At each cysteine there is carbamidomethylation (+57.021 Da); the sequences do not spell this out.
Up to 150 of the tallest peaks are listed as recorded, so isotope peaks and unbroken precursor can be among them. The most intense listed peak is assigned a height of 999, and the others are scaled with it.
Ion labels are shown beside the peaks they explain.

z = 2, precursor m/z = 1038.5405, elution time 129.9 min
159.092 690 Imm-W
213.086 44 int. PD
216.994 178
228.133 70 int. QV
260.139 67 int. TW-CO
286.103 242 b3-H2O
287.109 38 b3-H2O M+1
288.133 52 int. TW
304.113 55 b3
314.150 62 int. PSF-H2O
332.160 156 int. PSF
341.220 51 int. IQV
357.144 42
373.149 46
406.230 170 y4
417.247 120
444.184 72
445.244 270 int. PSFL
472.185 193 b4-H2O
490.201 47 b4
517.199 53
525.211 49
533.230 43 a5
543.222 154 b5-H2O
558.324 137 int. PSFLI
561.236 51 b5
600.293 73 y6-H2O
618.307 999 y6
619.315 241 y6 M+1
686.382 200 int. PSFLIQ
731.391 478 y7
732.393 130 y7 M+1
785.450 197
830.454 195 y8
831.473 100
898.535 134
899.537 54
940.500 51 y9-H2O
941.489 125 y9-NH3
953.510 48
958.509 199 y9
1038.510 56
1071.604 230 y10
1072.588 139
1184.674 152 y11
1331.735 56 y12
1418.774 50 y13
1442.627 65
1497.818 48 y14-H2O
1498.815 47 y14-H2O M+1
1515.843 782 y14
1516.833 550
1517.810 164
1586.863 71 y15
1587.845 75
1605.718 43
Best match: N(deam)STWAPSFLIQVLPDGTTK (confidence 98%)
Theoretical neutral mass: 2075.0575 Da; Share of listed intensity explained: 75%; Bonds covered: 12 of 18; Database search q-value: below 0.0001; Source protein: Levansucrase (ftf, P11701); Location: 607-625; Species: Streptococcus mutans; Residues whose order the peaks leave open: N1-T3, P14-D15, G16-K19

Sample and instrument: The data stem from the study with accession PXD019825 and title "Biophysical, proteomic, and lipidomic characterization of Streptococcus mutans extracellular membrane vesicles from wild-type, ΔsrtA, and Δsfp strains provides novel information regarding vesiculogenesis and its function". Organism(s): Streptococcus mutans serotype C. The sample: material: cytoplasmic membrane; medium: Terleckyj defined medium; genotype: sfp deletion. Digestion: trypsin. The peptides were measured on Q Exactive HF.